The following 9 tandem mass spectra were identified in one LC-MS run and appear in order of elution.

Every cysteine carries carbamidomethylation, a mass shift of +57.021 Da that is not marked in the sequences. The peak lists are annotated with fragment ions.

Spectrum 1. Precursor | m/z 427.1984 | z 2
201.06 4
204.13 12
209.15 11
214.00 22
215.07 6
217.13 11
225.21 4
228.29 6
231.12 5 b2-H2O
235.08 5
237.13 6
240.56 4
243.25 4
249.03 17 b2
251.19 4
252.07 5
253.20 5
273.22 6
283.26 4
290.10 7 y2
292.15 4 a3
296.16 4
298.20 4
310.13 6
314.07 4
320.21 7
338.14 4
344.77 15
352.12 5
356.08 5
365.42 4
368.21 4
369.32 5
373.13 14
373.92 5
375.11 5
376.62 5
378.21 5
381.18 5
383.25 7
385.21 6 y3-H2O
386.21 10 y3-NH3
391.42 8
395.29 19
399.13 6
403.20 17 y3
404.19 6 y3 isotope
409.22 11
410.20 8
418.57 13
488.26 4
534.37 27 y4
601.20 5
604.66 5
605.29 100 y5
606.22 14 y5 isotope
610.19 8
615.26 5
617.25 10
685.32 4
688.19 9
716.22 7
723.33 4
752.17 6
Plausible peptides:
- TM[+15.9949]AMLDR (prob. 99%)
Precursor mass error: -1.3 ppm; Explained intensity: 37%; Backbone bonds with an ion: 4 of 6; Protein's organism: Bacillus subtilis; Residues whose order the peaks leave open: T1-M2, D6-R7

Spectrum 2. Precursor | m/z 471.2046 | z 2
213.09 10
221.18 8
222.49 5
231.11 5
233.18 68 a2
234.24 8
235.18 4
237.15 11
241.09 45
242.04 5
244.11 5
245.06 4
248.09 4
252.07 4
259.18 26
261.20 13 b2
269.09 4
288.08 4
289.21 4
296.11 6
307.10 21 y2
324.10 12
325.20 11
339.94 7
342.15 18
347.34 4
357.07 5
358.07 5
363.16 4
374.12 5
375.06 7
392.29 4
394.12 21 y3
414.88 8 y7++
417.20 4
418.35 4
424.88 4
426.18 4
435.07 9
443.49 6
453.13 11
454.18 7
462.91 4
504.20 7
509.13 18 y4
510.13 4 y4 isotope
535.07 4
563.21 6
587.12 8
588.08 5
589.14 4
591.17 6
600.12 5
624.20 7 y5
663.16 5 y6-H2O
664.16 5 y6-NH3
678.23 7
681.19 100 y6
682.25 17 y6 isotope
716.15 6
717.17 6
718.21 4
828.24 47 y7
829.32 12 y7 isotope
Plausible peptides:
- LFGDDSCK (prob. 99%)
Precursor mass error: -1.5 ppm; Explained intensity: 48%; Backbone bonds with an ion: 6 of 7; Protein's organism: Bacillus subtilis; Residues whose order the peaks leave open: C7-K8

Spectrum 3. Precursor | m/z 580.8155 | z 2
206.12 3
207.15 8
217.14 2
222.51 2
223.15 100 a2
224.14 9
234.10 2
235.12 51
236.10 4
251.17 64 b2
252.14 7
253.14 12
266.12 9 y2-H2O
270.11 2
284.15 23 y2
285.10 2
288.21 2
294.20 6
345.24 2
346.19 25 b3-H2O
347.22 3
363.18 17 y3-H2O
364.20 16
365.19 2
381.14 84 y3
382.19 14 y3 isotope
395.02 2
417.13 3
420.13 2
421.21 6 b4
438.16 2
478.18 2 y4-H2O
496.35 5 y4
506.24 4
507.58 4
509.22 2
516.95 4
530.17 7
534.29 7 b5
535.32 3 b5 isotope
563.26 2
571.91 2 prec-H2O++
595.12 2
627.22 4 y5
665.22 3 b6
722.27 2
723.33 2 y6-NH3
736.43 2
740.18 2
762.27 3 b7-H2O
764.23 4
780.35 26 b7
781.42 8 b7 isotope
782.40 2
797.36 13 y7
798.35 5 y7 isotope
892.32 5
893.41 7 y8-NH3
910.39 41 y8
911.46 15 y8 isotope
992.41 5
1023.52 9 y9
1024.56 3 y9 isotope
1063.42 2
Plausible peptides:
- HIIGLMDPHK (prob. 99%)
Precursor mass error: -0.6 ppm; Explained intensity: 72%; Backbone bonds with an ion: 8 of 9; Protein's organism: Bacillus subtilis; Residues whose order the peaks leave open: H9-K10

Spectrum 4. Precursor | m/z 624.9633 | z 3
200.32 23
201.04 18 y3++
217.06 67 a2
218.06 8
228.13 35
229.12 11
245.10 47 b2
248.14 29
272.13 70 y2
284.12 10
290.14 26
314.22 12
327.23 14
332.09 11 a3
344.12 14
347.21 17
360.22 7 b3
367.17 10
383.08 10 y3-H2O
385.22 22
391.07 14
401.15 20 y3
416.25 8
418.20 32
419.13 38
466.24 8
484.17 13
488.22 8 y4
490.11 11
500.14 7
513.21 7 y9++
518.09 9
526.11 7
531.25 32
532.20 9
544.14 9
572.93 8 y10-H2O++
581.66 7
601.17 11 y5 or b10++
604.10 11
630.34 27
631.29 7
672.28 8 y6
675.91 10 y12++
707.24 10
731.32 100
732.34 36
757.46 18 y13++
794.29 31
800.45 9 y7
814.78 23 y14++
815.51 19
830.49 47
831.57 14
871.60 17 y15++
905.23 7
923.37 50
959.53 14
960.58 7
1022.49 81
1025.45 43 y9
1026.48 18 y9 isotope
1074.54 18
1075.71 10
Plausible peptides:
- MLDYGMHPQQAISEPR (prob. 99%)
Precursor mass error: +1.2 ppm; Explained intensity: 32%; Backbone bonds with an ion: 10 of 15; Protein's organism: Bacillus subtilis; Residues whose order the peaks leave open: G5-H7, P8-Q9, A11-I12, P15-R16

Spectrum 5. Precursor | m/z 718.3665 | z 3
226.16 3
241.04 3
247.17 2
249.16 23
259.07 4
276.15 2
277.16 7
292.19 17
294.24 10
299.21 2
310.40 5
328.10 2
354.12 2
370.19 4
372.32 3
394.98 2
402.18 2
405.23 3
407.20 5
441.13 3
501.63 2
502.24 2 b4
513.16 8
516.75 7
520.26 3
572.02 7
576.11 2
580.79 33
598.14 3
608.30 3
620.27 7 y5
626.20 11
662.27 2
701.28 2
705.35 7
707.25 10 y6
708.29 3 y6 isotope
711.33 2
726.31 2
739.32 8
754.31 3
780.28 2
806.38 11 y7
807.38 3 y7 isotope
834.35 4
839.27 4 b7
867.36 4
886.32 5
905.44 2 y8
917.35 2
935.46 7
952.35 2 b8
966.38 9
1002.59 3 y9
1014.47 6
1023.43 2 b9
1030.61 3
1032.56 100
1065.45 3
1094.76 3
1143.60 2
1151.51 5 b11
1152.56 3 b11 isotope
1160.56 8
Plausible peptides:
- LIDCEHAIAAGPVVSPQGYR (prob. 90%)
Precursor mass error: +1.9 ppm; Explained intensity: 13%; Backbone bonds with an ion: 9 of 19; Protein's organism: Bacillus subtilis; Residues whose order the peaks leave open: L1-C4, E5-A7, A10-G11, P16-R20

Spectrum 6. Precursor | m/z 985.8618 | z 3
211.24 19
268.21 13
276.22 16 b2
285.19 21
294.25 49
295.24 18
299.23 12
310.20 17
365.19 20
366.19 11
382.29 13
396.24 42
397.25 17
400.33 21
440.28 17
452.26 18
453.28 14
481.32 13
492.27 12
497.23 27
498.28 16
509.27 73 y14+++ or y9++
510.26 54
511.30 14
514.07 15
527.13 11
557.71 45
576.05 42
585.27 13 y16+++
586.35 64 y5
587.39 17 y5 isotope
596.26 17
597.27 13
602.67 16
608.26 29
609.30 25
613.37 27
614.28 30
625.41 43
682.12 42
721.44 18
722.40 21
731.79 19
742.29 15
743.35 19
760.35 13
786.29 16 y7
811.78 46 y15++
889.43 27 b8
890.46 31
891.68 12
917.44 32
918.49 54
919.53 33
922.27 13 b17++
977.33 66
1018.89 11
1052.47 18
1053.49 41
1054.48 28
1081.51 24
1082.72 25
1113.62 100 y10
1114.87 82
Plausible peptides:
- KFQAGELDWAGMPLGQLPTESLPTLKK (prob. 90%)
Precursor mass error: +2.0 ppm; Explained intensity: 22%; Backbone bonds with an ion: 7 of 26; Protein's organism: Bacillus subtilis; Residues whose order the peaks leave open: K1-F2, Q3-D8, W9-G11, P13-L17, P18-E20, S21-L22, P23-K27

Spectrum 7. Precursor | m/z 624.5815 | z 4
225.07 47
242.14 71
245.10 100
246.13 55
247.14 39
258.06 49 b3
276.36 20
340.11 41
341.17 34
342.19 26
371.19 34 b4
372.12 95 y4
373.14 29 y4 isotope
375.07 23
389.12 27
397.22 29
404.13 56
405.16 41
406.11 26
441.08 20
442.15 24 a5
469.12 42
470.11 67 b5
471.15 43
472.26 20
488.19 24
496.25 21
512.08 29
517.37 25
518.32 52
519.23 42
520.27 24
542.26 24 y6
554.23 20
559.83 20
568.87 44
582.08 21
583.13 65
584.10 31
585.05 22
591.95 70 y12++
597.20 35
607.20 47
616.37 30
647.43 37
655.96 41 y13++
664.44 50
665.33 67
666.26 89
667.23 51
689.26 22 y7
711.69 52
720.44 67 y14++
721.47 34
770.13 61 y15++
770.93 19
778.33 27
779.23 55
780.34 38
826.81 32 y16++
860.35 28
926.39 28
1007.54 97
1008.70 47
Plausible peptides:
- GAELVVDCLVEQGVTHVFGIPGAK (prob. 99%)
Precursor mass error: +3.2 ppm; Explained intensity: 23%; Backbone bonds with an ion: 11 of 23; Protein's organism: Bacillus subtilis; Residues whose order the peaks leave open: G1-E3, V6-C8, G13-V17, G19-I20, P21-K24

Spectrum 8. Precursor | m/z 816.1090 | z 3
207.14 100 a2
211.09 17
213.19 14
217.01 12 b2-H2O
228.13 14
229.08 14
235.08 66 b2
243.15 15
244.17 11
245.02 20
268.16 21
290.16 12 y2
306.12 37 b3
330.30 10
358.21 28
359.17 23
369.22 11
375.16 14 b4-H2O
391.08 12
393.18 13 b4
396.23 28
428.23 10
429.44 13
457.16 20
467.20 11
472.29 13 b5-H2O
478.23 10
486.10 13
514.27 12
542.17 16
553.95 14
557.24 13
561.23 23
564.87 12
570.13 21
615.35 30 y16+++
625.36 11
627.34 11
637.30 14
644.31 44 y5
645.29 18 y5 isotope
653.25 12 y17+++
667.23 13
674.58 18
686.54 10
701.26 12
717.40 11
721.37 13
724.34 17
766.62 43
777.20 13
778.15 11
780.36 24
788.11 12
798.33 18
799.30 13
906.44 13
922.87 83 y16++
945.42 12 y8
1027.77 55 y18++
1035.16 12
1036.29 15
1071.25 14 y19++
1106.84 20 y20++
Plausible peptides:
- SFASPLPFIVISELMGIPKEDR (prob. 90%)
Precursor mass error: +3.0 ppm; Explained intensity: 43%; Backbone bonds with an ion: 8 of 21; Protein's organism: Bacillus subtilis; Residues whose order the peaks leave open: S1-F2, P7-L14, M15-I17, P18-E20, D21-R22

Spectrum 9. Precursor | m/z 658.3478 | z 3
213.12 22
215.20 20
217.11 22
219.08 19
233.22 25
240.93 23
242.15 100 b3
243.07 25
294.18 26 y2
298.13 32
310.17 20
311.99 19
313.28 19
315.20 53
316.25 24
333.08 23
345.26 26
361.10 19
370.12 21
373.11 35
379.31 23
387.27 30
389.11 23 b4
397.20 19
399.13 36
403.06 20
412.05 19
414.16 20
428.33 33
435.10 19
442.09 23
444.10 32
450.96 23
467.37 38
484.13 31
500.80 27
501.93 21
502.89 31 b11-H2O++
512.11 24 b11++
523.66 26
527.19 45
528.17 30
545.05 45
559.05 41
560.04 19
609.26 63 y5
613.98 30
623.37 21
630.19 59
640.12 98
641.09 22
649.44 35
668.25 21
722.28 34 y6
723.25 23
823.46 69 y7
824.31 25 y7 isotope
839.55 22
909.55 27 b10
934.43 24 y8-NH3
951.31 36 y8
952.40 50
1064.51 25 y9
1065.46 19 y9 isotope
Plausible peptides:
- GLAFSSGM[+15.9949]AAIQTIMALFK (prob. 90%)
Precursor mass error: +2.7 ppm; Explained intensity: 27%; Backbone bonds with an ion: 8 of 18; Protein's organism: Bacillus subtilis; Residues whose order the peaks leave open: G1-A3, S5-A10, M15-L17, F18-K19

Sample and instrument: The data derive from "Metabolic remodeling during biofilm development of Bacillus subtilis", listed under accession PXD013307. Material from Bacillus subtilis subsp. subtilis NCIB 3610 = ATCC 6051 = DSM 10 was analysed. The sample: strain: NCIB 3610; material: pellicle biofilm cells; time: 32 h. Enzymatic digestion was performed using trypsin. Fragmentation technique: HCD. The fragment scans are low resolution (about ±0.5 m/z).